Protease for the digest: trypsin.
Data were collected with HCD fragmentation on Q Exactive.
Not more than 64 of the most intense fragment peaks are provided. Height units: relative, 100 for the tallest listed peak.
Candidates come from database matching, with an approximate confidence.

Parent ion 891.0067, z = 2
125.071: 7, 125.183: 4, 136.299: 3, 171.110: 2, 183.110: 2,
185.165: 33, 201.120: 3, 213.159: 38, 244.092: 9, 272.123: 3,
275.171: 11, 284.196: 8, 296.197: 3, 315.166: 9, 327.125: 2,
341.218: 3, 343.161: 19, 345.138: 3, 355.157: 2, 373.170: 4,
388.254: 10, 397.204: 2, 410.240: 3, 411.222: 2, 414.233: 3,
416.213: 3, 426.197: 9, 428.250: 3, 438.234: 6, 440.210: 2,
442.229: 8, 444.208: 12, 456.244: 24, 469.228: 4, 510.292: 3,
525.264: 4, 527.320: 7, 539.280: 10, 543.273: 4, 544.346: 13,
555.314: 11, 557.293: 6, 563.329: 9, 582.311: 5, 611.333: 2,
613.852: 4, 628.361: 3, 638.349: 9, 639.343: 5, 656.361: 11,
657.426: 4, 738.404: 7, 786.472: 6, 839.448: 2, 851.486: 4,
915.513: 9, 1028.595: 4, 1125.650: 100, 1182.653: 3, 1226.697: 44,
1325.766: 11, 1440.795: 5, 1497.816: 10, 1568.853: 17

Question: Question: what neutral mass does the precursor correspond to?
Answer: Result 1779.999 Da; calc: (m/z − 1.00728) × 2.

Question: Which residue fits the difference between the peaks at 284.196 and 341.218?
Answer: The step is 57.022; glycine (G) has residue mass 57.021 and matches it.

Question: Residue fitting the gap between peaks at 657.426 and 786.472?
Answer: Peak-to-peak difference 129.046; matches glutamate (E), residue mass 129.043.

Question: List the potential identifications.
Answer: IVAGDVTPIEEIGVIGAK (prob. 0.99)

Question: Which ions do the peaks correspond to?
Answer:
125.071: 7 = ?, 125.183: 4 = ?, 136.299: 3 = ?, 171.110: 2 = ?, 183.110: 2 = ?,
185.165: 33 = a2, 201.120: 3 = y2-NH3, 213.159: 38 = b2, 244.092: 9 = internal-AGD, 272.123: 3 = internal-GDV,
275.171: 11 = y3, 284.196: 8 = b3, 296.197: 3 = ?, 315.166: 9 = ?, 327.125: 2 = ?,
341.218: 3 = b4, 343.161: 19 = internal-VAGD, 345.138: 3 = ?, 355.157: 2 = ?, 373.170: 4 = internal-GDVT,
388.254: 10 = y4, 397.204: 2 = ?, 410.240: 3 = ?, 411.222: 2 = ?, 414.233: 3 = ?,
416.213: 3 = ?, 426.197: 9 = ?, 428.250: 3 = a5, 438.234: 6 = b5-H2O, 440.210: 2 = ?,
442.229: 8 = ?, 444.208: 12 = ?, 456.244: 24 = b5, 469.228: 4 = internal-PIEE, 510.292: 3 = ?,
525.264: 4 = ?, 527.320: 7 = y6-NH3, 539.280: 10 = ?, 543.273: 4 = ?, 544.346: 13 = y6,
555.314: 11 = b6, 557.293: 6 = ?, 563.329: 9 = y11²⁺, 582.311: 5 = internal-PIEEI, 611.333: 2 = ?,
613.852: 4 = y12²⁺, 628.361: 3 = ?, 638.349: 9 = b7-H2O, 639.343: 5 = ?, 656.361: 11 = b7,
657.426: 4 = y7, 738.404: 7 = ?, 786.472: 6 = y8, 839.448: 2 = ?, 851.486: 4 = ?,
915.513: 9 = y9, 1028.595: 4 = y10, 1125.650: 100 = y11, 1182.653: 3 = ?, 1226.697: 44 = y12,
1325.766: 11 = y13, 1440.795: 5 = y14, 1497.816: 10 = y15, 1568.853: 17 = y16

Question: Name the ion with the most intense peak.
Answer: Assignment for m/z 1125.650: y11, i.e. the last 11 residues (PIEEIGVIGAK), charge 1+.

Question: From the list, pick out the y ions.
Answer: y3, y4, y6, y7, y8, y9, y10, y11, y12, y13, y14, y15 and y16.